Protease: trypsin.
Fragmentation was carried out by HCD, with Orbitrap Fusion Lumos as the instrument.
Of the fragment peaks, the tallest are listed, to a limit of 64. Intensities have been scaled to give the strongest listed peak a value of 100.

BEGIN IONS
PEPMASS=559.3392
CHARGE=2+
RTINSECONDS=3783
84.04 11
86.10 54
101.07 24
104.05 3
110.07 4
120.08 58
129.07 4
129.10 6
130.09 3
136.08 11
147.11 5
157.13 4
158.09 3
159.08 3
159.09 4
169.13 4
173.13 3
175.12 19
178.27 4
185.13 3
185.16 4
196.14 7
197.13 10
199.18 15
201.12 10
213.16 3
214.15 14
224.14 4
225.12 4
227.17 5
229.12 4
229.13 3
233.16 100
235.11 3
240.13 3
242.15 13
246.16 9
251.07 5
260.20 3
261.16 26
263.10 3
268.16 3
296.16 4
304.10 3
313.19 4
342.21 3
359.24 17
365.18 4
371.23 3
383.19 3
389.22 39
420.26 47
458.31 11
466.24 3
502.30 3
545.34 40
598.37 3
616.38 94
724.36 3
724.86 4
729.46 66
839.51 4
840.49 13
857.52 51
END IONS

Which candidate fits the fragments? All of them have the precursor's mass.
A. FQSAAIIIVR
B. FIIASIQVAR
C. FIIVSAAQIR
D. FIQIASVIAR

Answer: D

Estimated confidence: 0.99
Fragment matches: a2 (233.16), y6 (616.38), y7 (729.46), Imm-F (120.08), Imm-L/I (86.10), y8 (857.52), y8-H2O++ (420.26), y5 (545.34), b3 (389.22), b2 (261.16), Imm-Q (101.07), y1 (175.12), y3 (359.24), IQ-CO internal (214.15), IQ internal (242.15), y8-NH3 (840.49), y4 (458.31), Imm-Q-NH3 (84.04), y2 (246.16), IA-CO internal (157.13), VI-CO internal (185.16), y8-H2O (839.51), QIA internal (313.19), IASV internal (371.23), y3-NH3 (342.21), y2-NH3 (229.13), AS internal (159.08), VI internal (213.16), b4 (502.30), y1-NH3 (158.09), y6-H2O (598.37), IA internal (185.13)